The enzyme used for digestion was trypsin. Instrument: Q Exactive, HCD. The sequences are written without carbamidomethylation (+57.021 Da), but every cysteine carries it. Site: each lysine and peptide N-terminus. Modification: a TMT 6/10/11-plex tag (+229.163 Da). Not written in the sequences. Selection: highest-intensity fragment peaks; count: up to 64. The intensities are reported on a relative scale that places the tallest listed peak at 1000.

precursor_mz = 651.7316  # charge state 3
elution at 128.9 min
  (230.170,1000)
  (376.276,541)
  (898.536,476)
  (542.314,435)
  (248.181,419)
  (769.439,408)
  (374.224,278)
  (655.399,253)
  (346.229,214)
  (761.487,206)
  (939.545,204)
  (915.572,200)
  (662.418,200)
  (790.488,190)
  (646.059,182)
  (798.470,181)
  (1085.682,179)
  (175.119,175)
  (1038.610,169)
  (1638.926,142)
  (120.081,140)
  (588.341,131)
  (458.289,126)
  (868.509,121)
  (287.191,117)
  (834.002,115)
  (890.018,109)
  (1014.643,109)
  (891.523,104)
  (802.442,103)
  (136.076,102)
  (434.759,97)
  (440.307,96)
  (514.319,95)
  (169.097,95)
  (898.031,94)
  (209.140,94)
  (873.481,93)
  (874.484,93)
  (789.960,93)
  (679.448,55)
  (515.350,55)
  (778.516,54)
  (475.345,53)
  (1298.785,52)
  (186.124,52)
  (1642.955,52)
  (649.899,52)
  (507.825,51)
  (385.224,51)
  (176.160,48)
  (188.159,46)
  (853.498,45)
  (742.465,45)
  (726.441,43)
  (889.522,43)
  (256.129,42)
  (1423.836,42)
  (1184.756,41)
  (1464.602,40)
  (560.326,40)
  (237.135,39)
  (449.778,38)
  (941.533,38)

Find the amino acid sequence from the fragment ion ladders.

A precursor at m/z 651.7316 with charge 3+ means a neutral mass of 1952.173 Da.

Starting from water plus a proton (19.018), the y series reads from the C-terminus:
y1 376.276: +357.258 = K(+229.16)
y3 679.448: +303.172 = a gap that may be F + R (this step gives no order)
y4 778.516: +99.068 = V
y5 915.572: +137.056 = H
y6 1014.643: +99.071 = V
y7 1085.682: +71.039 = A
y8 1184.756: +99.074 = V
y9 1298.785: +114.029 = N
Delta mass, final y ion to intact peptide (MH+): 654.40 = a gap, left open

The b-ion series, read from the N-terminus, with a start of 1.007 (one proton):
b1 287.191: +286.184 = G with the terminal +229.16
b2 374.224: +87.033 = S
b4 542.314: +168.090 = a gap that may be A + P (this step gives no order)
b5 655.399: +113.085 = L/I
b6 769.439: +114.040 = N
b7 868.509: +99.070 = V
b8 939.545: +71.036 = A
b9 1038.610: +99.065 = V

That gives GS<168.090>LNVAVHV<303.172>K; these steps do not settle the rest. Any L could be I.

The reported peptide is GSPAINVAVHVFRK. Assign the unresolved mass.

Gap 168.090 -> PA (168.090)
Gap 303.172 -> FR (303.170)
The whole peptide comes to 1952.173 Da, against 1952.173 measured.

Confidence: 0.99
Peak assignments: 120.081 = imm F | 169.097 = internal-PA | 209.140 = internal-VH-CO | 230.170 = tag ion | 237.135 = internal-VH | 256.129 = internal-SPA | 287.191 = b1 | 346.229 = a2 | 374.224 = b2 | 376.276 = y1 | 449.778 = y5-NH3++ | 458.289 = y5++ | 507.825 = y6++ | 514.319 = a4 | 515.350 = y2-NH3 | 542.314 = b4 | 588.341 = b10++ | 646.059 = p-NH3+++ | 649.899 = y9++ | 655.399 = b5 | 662.418 = y3-NH3 | 679.448 = y3 | 761.487 = y4-NH3 | 769.439 = b6 | 778.516 = y4 | 790.488 = y12++ | 834.002 = y13++ | 868.509 = b7 | 915.572 = y5 | 939.545 = b8 | 1014.643 = y6 | 1038.610 = b9 | 1085.682 = y7 | 1184.756 = y8 | 1298.785 = y9